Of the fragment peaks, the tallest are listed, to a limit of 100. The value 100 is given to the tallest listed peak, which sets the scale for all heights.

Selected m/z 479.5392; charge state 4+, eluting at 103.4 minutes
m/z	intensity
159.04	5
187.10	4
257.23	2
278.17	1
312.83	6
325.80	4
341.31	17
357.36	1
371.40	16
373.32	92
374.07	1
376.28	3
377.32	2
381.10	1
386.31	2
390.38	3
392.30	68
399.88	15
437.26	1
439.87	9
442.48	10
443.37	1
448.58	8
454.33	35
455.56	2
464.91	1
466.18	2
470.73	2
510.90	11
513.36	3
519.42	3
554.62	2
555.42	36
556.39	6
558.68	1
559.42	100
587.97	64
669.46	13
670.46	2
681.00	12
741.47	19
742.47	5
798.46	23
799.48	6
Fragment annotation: 376.28: y1 +K[TMT6plex], 513.36: y2 +H, 325.80: y3²⁺ +H, 390.38: y4²⁺ +E, 510.90: y7²⁺ +AAV, 341.31: y7³⁺, 559.42: y8²⁺ +P, 373.32: y8³⁺, 587.97: y9²⁺ +G, 392.30: y9³⁺, 681.00: y10²⁺ +W, 454.33: y10³⁺, 442.48: b2 +[TMT6plex]-VL, 555.42: b3 +L, 741.47: b4 +W, 371.40: b4²⁺, 798.46: b5 +G, 399.88: b5²⁺, 519.42: b8²⁺ +PAA, 159.04: W immonium, 443.37: b2 M+1, 556.39: b3 M+1, 742.47: b4 M+1, 799.48: b5 M+1
Ranked matches:
  [TMT6plex]-VLLWGPAAVEHHK[TMT6plex] (99%)
Modified residues: a TMT 6/10/11-plex tag on the N-terminus and a TMT 6/10/11-plex tag on K13 | Elemental formula: C85[13C]8H145N21[15N]2O20 | Calculated monoisotopic mass: 1914.1245 Da | Precursor error: +1.6 ppm | Explained intensity: 90% | Cleavages seen: 10 of 12 | Protein match: Nucleolar pre-ribosomal-associated protein 1 (URB1, O60287) | Protein positions: 1563-1575 | Taxon: Homo sapiens | Residues whose order the peaks leave open: V1-L2

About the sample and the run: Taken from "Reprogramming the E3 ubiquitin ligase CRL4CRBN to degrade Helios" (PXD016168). Sampled organism(s): Homo sapiens. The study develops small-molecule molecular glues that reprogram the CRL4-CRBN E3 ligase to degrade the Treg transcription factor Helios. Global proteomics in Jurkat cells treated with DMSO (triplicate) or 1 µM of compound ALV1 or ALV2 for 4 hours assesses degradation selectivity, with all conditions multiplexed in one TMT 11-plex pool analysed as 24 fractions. Conditions of this sample: run type: fraction series; strain: Jurkat; material: cells; health: T-cell acute lymphoblastic leukemia cell line; time: 4 hours; tmt channels: vehicle (DMSO) x3, ALV1 1 µM, ALV2 1 µM; fraction: 2. Enzyme: trypsin. Spectra from Orbitrap Fusion Lumos, fragmentation method CID. Fragment tolerance: 0.5 m/z.